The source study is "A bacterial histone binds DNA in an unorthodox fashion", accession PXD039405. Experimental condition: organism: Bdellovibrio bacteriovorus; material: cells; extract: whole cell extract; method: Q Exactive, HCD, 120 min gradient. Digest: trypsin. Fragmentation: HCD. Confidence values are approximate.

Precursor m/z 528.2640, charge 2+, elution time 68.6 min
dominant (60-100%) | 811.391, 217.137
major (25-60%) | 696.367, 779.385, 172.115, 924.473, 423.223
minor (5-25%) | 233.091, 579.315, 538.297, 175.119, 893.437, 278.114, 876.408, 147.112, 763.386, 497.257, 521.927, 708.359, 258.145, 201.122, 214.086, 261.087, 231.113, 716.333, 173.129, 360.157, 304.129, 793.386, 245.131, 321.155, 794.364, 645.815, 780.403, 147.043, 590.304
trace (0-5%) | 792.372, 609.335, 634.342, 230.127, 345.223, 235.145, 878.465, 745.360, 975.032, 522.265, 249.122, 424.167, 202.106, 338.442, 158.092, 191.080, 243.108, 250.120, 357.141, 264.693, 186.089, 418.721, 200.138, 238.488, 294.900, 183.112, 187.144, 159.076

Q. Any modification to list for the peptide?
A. No, none to report.

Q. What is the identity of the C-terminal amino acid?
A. Arginine [R].

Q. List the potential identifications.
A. MLDSATVYR
Estimated probability: 0.99

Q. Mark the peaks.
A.
mz,ion
175.119,y1+
538.297,y4+
609.335,y5+
696.367,y6+
811.391,y7+
924.473,y8+
245.131,b2+
360.157,b3+
158.092,y1-NH3+
321.155,y2-NH3+
793.386,y7-H2O+
794.364,y7-NH3+
217.137,a2+
159.076,internal-SA
173.129,internal-TV-CO
183.112,internal-TV-H2O
201.122,internal-TV
Likely interfering peptide: YNAEGVFEK, charge 2, m/z 528.75; its peaks: y1+ 147.112, b2+ 278.114, y3+ 423.223, y5+ 579.315, y6+ 708.359, y8+ 893.437